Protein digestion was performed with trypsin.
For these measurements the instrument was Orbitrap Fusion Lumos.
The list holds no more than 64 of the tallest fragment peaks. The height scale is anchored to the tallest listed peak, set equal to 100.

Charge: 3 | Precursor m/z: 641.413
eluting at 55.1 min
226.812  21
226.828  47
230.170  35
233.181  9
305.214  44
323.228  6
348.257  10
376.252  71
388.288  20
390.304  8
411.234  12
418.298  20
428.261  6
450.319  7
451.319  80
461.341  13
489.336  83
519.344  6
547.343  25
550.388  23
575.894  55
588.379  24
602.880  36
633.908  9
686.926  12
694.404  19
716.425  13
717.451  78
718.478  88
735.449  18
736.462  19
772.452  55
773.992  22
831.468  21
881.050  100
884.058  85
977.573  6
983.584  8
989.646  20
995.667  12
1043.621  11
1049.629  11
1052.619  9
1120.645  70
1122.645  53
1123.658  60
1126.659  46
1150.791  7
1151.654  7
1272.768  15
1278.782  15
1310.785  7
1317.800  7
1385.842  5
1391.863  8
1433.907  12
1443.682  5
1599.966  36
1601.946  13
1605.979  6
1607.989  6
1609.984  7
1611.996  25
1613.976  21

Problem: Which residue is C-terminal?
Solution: K, that is, lysine.

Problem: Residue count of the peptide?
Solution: It has 10 residues.

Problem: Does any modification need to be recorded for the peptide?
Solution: Yes, the peptide carries a TMTpro tag on the N-terminus, a TMTpro tag on K6 and a TMTpro tag on K10.

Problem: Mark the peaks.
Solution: 451.319 y1 | 550.388 y2 | 718.478 y4 | 575.894 y5^2+ | 1433.907 y8 | 717.451 y8^2+ | 773.992 y9^2+ | 376.252 b1 | 489.336 b2 | 772.452 b5 | 602.880 b6^2+ | 686.926 b8^2+ | 736.462 b9^2+ | 348.257 a1 | 461.341 a2 | 716.425 PADK[TMTpro] internal | 305.214 tag ion

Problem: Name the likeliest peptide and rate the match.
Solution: {"[TMTpro]-ALPADK[TMTpro]PAVK[TMTpro]": "99%"}

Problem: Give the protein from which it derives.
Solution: Electron transfer flavoprotein subunit beta (etfB, Q6MRQ2), residues 224 to 233.

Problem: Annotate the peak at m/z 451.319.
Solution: The ion y1 accounts for m/z 451.319: the last residue (K), charge 1+.

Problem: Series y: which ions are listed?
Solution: y1, y2, y4, y5, y8 and y9.

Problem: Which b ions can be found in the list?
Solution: b1, b2, b5, b6, b8 and b9.